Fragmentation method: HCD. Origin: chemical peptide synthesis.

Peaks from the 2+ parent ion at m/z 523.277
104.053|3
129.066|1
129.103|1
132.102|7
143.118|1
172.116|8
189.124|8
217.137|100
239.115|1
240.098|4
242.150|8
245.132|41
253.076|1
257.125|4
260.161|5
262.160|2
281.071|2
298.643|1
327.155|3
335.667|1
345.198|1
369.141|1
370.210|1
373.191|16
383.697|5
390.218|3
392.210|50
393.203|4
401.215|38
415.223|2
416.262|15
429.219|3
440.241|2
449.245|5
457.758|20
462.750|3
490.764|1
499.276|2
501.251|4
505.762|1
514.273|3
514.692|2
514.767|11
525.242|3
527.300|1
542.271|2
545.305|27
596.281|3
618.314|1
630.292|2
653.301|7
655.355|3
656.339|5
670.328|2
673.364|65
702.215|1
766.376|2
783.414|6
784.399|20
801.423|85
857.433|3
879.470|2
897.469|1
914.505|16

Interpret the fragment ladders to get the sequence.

With a charge of 2+, the precursor at m/z 523.277 amounts to 1044.539 Da as a neutral molecule.

Starting from water plus a proton (19.018), the y series reads from the C-terminus:
y1 132.102: +113.084 = L/I
y2 189.124: +57.022 = G
y3 260.161: +71.037 = A
y4 416.262: +156.101 = R
y5 545.305: +129.043 = E
y6 673.364: +128.059 = Q
y7 801.423: +128.059 = Q
y8 914.505: +113.082 = L/I
Whole peptide (MH+) minus the last y ion: 131.04 = M

The b ladder begins at 1.007 (a proton) and is read from the N-terminus:
b2 245.132: +244.125 = a mass that would fit F + P, or L/I + M
b3 373.191: +128.059 = Q
b4 501.251: +128.060 = Q
b5 630.292: +129.041 = E
b7 857.433: +227.141 = a mass that would fit A + R, or L/I + N, or Q + V
What remains between the final b ion and the whole peptide (MH+, less water)? 170.10 = a mass that would fit A + V, or G + L/I

The sequence assigned to this spectrum is MLQQERAGL, and its computed mass is 1044.539 Da. Note that the steps do not separate L from I.

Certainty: 99%
Peak annotations: a2 at 217.137; y7 at 801.423; y6 at 673.364; y7-18^2 at 392.210; b2 at 245.132; y7^2 at 401.215; y5 at 545.305; y7-17 at 784.399; y8^2 at 457.758; b3 at 373.191; y8 at 914.505; y4 at 416.262; parent-17^2 at 514.767; y3-18 at 242.150; y2 at 189.124; y1 at 132.102; y7-18 at 783.414; y8-17^2 at 449.245; y6-17 at 656.339; y3 at 260.161; internal-QQ at 257.125; b4 at 501.251; b7^2 at 429.219; b7 at 857.433; parent-18^2 at 514.273; imm. M at 104.053; y6-18 at 655.355; b5 at 630.292; internal-QQER at 542.271; a3 at 345.198; internal-LQQ at 370.210; y5-18 at 527.300; internal-AG at 129.066